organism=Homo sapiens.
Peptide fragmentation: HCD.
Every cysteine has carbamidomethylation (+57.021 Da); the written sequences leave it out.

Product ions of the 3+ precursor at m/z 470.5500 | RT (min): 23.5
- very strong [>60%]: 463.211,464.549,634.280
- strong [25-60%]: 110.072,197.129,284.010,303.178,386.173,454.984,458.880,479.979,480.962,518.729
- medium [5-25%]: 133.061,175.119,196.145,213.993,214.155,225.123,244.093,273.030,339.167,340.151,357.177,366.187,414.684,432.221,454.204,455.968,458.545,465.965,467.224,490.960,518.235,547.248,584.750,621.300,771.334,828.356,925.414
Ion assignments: 175.119 -> y1 | 303.178 -> y2 | 432.221 -> y3 | 547.248 -> y4 | 634.280 -> y5 | 771.334 -> y6 | 386.173 -> y6^2+ | 828.356 -> y7 | 414.684 -> y7^2+ | 925.414 -> y8 | 463.211 -> y8^2+ | 584.750 -> y10^2+ | 357.177 -> b3 | 454.204 -> y8-H2O^2+ | 518.235 -> y9-H2O^2+ | 518.729 -> y9-NH3^2+ | 225.123 -> b2-NH3 | 339.167 -> b3-H2O | 340.151 -> b3-NH3 | 467.224 -> b4-H2O | 621.300 -> b6-H2O | 214.155 -> a2 | 464.549 -> parent-H2O^3+ | 244.093 -> DQ internal | 110.072 -> Imm-H
Assignment: QLDQPGHSDEQR (highly likely, 90%)
Theoretical neutral mass: 1408.6331 Da
Error: -3.5 ppm
Matched intensity: 63%
Backbone bonds with an ion: 10 of 11
Protein match: Bridging integrator 3 (BIN3, Q9NQY0)